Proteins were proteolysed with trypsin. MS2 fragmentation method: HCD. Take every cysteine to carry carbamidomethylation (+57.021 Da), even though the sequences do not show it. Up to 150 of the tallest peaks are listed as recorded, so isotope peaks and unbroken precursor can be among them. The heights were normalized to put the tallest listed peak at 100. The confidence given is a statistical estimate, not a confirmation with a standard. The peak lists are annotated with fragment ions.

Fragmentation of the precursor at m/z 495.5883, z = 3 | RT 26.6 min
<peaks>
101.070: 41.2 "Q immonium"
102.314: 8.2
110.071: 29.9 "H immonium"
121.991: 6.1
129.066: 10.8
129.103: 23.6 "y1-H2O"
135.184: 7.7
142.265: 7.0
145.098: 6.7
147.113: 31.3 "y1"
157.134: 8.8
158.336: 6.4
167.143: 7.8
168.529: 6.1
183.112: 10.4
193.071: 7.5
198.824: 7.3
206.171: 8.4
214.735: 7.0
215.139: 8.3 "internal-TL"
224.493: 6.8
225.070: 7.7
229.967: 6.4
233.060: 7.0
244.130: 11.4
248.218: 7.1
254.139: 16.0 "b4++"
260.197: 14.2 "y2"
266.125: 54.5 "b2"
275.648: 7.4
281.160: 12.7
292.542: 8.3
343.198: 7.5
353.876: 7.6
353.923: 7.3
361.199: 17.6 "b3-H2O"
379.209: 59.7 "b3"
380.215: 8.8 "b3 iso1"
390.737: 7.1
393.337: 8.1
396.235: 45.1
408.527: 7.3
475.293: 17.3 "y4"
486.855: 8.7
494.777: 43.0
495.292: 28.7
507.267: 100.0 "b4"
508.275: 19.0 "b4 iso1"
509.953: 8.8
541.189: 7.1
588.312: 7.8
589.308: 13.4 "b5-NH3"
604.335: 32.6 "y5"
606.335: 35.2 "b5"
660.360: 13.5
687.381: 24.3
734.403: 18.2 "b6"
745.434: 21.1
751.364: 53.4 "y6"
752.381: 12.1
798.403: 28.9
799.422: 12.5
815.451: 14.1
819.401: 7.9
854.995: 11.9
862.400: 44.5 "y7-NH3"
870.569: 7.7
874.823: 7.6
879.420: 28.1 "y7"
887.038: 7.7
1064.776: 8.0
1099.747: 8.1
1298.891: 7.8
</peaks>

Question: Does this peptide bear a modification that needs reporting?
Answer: Yes. To report: oxidation on M7.

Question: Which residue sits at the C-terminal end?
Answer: Lysine, symbol K.

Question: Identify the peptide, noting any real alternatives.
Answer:
#1 HQLQVQM[Oxidation]ENTLK: near certain, 99%